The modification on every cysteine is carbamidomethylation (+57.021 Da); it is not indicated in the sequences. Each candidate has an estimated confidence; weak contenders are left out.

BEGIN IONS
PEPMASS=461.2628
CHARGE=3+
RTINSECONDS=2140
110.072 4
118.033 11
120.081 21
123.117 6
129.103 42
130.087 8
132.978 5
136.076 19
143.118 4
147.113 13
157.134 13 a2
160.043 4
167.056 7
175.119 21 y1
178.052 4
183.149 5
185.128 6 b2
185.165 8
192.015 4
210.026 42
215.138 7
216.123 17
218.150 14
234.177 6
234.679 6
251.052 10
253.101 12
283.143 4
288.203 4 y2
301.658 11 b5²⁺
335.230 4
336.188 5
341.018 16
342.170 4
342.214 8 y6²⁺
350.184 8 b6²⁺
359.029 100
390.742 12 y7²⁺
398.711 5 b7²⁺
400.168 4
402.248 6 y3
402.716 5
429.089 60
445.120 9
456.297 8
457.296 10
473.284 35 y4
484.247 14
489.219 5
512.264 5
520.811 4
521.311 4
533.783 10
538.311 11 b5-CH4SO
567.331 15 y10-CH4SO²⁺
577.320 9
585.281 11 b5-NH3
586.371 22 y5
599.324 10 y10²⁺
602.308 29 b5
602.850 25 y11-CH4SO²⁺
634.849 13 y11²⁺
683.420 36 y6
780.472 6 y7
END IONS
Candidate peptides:
#1 LAM(+15.99)RNPPIANLR: 0.99
PTMs: oxidation on M3; Chemical formula: C59H104N20O16S; Intensity explained: 35%; Bond coverage: 9 of 11; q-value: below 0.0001; Protein: Uncharacterized protein (Esi_0185_0055, D7FP54); Protein positions: 149-160; Observed mass: 1380.767 Da; Residues whose order the peaks leave open: M3-N5

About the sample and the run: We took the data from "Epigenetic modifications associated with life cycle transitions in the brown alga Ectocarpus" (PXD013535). This sample is of Ectocarpus siliculosus origin. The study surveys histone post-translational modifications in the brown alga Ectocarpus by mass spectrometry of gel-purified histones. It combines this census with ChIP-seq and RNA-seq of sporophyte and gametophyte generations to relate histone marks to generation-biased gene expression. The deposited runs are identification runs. Experimental condition: strain: Ec32; material: histones from isolated nuclei; extract: acid-extracted histones, SDS-PAGE gel band, protease digest. The digestion used trypsin. The instrument was Q Exactive HF-X, and the fragmentation method was HCD.